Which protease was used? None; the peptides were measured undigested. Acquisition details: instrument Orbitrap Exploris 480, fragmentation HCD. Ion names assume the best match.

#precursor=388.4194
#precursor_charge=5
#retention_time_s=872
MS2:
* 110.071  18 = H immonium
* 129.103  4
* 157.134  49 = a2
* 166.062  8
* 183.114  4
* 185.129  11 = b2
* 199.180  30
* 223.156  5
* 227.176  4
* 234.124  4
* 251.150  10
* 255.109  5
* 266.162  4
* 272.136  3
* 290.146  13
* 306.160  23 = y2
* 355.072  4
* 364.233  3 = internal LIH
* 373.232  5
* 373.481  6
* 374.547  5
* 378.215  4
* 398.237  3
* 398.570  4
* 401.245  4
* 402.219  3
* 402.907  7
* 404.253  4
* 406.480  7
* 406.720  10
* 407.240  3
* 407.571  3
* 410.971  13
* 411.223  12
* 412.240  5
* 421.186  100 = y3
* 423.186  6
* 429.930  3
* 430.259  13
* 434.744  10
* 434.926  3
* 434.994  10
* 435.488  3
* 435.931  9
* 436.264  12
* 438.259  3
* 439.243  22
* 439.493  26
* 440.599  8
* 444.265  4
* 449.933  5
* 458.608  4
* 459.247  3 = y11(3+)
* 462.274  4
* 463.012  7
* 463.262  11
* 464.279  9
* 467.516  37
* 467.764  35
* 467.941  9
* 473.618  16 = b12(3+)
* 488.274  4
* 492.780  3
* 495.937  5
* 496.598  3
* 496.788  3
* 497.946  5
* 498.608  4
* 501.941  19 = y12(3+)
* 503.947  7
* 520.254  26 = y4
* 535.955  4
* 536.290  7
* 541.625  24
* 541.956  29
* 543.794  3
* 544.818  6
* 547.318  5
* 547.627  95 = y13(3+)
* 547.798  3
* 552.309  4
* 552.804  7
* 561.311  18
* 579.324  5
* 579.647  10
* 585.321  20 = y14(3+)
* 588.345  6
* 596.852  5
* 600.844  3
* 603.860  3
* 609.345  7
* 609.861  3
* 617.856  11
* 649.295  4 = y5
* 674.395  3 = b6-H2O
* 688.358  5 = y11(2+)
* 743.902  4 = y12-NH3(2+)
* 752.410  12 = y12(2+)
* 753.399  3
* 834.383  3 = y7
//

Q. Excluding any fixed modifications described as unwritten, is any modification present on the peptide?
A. No, nothing to report.

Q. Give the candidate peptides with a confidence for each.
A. ALIHKERKKANEVDRM - very strong

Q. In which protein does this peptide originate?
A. Ribose-phosphate pyrophosphokinase 1 (PRPS1, P60891, Homo sapiens), residues 190 to 205; the same sequence is also encoded elsewhere (other genes: 1).

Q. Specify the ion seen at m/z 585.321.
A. m/z 585.321 represents y14(3+), namely the last 14 residues (IHKERKKANEVDRM), charge 3+.